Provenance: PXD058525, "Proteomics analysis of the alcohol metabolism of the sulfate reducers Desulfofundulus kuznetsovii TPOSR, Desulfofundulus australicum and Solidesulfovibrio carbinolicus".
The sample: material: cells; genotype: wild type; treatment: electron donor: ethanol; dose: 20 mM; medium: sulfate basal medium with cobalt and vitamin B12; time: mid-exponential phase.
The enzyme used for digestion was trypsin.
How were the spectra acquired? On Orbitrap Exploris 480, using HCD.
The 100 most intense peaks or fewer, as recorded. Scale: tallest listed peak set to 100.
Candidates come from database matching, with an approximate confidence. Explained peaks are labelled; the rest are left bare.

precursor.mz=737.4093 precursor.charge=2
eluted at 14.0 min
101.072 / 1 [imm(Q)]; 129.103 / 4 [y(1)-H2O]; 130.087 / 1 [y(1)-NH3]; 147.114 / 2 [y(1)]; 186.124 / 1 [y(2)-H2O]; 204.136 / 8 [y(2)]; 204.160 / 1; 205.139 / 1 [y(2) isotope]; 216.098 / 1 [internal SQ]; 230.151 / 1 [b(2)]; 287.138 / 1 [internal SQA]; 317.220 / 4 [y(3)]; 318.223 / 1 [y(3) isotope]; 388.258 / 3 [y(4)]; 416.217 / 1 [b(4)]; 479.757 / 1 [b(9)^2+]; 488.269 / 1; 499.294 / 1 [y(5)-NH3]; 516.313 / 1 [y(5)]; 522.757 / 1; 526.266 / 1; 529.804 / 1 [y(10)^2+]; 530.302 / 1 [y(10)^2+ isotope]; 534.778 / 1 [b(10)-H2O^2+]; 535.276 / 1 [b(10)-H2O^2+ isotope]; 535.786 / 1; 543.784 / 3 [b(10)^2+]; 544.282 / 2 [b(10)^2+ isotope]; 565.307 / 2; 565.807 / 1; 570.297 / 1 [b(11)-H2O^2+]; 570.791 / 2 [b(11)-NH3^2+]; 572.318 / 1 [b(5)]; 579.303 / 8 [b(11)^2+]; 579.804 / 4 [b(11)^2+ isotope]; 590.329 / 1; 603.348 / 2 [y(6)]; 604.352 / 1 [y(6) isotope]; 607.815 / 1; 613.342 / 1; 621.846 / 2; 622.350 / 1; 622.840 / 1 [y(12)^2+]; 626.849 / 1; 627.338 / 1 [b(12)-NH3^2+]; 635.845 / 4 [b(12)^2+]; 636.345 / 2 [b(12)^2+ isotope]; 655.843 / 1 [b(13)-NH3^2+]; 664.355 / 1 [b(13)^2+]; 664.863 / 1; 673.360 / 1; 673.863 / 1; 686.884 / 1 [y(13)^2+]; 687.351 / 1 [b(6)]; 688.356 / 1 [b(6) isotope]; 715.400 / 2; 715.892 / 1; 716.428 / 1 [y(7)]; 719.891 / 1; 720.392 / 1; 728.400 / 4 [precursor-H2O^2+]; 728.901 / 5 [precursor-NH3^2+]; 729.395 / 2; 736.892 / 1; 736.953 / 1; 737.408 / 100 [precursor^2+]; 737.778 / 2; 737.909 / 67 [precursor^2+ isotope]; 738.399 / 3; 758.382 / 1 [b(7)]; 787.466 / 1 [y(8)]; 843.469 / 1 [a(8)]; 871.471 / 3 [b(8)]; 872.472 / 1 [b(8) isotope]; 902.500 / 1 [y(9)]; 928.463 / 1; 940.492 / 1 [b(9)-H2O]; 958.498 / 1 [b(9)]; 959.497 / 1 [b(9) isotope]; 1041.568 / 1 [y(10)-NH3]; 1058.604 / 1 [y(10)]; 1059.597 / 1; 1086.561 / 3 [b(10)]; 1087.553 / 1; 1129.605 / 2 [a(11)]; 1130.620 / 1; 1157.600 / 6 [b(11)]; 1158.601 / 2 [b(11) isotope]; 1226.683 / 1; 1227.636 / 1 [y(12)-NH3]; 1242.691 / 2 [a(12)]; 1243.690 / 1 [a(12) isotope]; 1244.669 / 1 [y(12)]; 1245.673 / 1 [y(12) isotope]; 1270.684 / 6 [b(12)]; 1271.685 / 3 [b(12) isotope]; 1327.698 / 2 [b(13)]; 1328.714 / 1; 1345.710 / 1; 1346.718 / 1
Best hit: TKADRDALSQALGK [0.99]
Mods: none; Calculated monoisotopic mass: 1472.7947 Da; Precursor mass error: +6.3 ppm; Matched intensity: 91%; Backbone bonds with an ion: 12 of 13; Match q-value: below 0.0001; Protein match: Elongation factor G (fusA, A0A4P6HNU5); Order taken from the database: A3-D4